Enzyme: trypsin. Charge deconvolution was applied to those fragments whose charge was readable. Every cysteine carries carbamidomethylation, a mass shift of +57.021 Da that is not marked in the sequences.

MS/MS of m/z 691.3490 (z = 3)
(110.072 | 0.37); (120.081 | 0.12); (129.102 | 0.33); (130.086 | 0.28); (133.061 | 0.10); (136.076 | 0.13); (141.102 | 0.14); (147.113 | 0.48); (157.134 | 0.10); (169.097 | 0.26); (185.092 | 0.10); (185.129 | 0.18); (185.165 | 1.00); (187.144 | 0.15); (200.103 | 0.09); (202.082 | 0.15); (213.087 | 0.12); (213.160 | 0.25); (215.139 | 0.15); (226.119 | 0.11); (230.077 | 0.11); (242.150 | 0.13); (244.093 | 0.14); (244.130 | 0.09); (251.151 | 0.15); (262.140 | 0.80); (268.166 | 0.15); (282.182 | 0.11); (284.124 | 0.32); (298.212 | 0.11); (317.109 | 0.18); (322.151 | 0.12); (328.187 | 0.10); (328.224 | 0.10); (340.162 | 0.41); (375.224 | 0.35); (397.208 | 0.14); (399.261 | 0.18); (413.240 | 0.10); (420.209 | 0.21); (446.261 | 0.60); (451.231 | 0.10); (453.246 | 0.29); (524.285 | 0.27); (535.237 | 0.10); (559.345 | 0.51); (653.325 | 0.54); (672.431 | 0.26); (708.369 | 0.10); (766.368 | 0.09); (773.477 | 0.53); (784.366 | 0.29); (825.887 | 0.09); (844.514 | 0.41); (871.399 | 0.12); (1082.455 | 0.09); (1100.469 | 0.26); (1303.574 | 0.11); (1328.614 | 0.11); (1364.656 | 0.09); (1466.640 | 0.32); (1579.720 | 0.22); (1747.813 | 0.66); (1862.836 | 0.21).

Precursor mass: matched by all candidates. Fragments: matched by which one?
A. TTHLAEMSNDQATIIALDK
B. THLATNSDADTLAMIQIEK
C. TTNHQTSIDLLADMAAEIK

Candidate A, TTHLAEMSNDQATIIALDK. Looking at matched b and y ions, we get 15 for A, 2 for B and 1 for C.

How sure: 0.99
Annotated peaks: 110.072 immonium H; 129.102 y(1)-H2O; 130.086 y(1)-NH3; 147.113 y(1); 157.134 int. LA-CO; 185.092 b(2)-H2O; 185.129 int. LA; 187.144 int. TI-CO; 200.103 int. QA; 202.082 int. SN; 215.139 int. TI; 230.077 int. ND; 244.093 int. DQ; 244.130 y(2)-H2O; 251.151 int. HL; 262.140 y(2); 298.212 int. IIA; 317.109 int. SND; 322.151 b(3)-H2O; 328.224 int. TII; 340.162 b(3); 375.224 y(3); 399.261 int. ATII; 413.240 int. IALD; 446.261 y(4); 451.231 int. HLAE; 453.246 b(4); 524.285 b(5); 559.345 y(5); 653.325 b(6); 672.431 y(6); 773.477 y(7); 784.366 b(7); 844.514 y(8); 871.399 b(8); 1082.455 b(10)-H2O; 1100.469 b(10)